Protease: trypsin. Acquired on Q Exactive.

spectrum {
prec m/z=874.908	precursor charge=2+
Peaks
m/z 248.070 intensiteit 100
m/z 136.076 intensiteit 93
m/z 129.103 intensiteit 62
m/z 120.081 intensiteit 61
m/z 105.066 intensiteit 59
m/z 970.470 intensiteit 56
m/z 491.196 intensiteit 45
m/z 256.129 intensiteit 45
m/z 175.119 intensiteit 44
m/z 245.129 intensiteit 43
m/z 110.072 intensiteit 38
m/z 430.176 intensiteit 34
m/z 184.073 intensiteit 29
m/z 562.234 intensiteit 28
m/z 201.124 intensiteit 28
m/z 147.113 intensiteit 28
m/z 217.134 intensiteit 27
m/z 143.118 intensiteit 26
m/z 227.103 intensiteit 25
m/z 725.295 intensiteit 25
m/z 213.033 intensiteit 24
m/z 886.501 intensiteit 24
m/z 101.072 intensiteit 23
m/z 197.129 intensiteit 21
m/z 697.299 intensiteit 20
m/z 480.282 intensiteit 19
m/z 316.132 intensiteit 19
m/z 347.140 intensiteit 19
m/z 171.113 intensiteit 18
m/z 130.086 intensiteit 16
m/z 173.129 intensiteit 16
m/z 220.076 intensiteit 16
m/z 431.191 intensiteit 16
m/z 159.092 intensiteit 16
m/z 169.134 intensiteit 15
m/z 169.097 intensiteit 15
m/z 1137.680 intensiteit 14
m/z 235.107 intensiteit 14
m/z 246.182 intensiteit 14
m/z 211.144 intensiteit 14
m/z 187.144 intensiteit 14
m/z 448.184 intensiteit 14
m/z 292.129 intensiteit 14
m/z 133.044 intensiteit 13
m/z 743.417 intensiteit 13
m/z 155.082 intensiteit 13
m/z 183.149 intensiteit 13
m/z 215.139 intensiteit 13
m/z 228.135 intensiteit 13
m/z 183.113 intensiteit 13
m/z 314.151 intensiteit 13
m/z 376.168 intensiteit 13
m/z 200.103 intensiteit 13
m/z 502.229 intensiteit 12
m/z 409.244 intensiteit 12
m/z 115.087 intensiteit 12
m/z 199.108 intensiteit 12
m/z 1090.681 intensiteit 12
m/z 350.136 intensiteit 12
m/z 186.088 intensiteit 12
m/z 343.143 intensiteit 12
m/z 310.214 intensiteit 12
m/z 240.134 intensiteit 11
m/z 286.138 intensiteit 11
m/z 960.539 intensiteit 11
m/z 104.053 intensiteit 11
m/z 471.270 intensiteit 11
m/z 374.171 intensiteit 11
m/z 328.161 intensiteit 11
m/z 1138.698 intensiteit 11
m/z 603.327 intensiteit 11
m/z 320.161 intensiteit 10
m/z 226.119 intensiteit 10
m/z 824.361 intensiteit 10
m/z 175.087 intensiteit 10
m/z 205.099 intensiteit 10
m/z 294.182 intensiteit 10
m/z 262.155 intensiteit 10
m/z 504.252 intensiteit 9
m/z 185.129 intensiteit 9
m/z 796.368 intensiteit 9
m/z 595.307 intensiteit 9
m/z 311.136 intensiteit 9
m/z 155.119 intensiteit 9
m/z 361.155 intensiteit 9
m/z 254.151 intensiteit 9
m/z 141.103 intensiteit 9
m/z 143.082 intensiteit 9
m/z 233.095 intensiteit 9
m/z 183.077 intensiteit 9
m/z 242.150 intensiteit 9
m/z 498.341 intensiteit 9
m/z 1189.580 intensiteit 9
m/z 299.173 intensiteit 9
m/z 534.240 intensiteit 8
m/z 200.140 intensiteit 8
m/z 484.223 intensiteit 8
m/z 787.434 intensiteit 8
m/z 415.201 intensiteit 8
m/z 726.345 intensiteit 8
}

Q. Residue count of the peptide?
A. Residue count: 15.

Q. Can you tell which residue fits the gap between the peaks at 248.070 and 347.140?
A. The gap comes to 99.070. The residue that fits is valine (V), residue mass 99.068.

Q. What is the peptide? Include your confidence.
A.
1) SC(cam)VTMTVPFMDAYVK	confident, 99%

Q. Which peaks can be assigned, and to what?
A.
  104.053 imm. M
  120.081 imm. F
  129.103 y1-H2O
  130.086 y1-NH3
  133.044 imm. C(cam)
  136.076 imm. Y
  147.113 y1
  220.076 a2
  246.182 y2
  248.070 b2
  343.143 C(cam)VT-H2O internal
  347.140 b3
  350.136 DAY internal
  361.155 C(cam)VT internal
  376.168 PFM internal
  409.244 y3
  430.176 b4-H2O
  448.184 b4
  480.282 y4
  491.196 PFMD internal
  562.234 PFMDA internal
  595.307 y5
  725.295 PFMDAY internal
  726.345 y6
  970.470 y8

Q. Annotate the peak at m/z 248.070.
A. m/z: 248.070 | Ion: b2 | Description: the first 2 residues (SC), charge 1+

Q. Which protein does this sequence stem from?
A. Malate synthase, glyoxysomal (acu-9, P28345), residues 301 to 315.

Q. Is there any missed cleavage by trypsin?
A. Missed cleavages: none.

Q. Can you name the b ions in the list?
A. b2, b3 and b4.